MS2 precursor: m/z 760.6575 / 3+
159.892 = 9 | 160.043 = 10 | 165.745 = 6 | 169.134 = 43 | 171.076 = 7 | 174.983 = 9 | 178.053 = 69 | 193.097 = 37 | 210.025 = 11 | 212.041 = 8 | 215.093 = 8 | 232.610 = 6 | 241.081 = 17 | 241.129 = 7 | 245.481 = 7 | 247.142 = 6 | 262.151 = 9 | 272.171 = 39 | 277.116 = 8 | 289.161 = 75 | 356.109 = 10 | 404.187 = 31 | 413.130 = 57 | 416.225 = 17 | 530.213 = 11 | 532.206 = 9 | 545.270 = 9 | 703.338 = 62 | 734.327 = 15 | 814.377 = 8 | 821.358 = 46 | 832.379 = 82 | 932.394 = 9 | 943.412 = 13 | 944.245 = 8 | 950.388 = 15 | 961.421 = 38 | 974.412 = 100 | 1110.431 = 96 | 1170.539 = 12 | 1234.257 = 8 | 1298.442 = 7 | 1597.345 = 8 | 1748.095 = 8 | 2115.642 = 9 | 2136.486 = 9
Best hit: GYIGTHC(cam)GQPVC(cam)ESGC(cam)LN(deam)GGR
Confidence in the match: 0.90
Modified residues: carbamidomethylation on C7, carbamidomethylation on C12, carbamidomethylation on C16 and deamidation on N18
Molecular formula: C91H142N30O33S3
Calculated monoisotopic mass: 2278.9518 Da
Intensity explained: 40%
Bonds covered: 7 of 20
Protein: Fibrillin-1 (FBN1, P35555)
Peak annotations: a2+ = 193.097; y3+ = 289.161; y4+ = 404.187; y7+ = 734.327; y8+ = 821.358; y9-H2O+ = 932.394; y9+ = 950.388; b9+ = 974.412; y10+ = 1110.431; b11+ = 1170.539

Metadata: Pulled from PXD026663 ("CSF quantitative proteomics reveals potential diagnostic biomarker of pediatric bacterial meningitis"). This one is from Homo sapiens. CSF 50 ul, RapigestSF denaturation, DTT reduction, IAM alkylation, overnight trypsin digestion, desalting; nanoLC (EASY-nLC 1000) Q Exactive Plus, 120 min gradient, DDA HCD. Sample details: material: cerebrospinal fluid. Proteolytic enzyme: trypsin. Where isotope peaks gave a fragment's charge, it was converted to its singly charged m/z.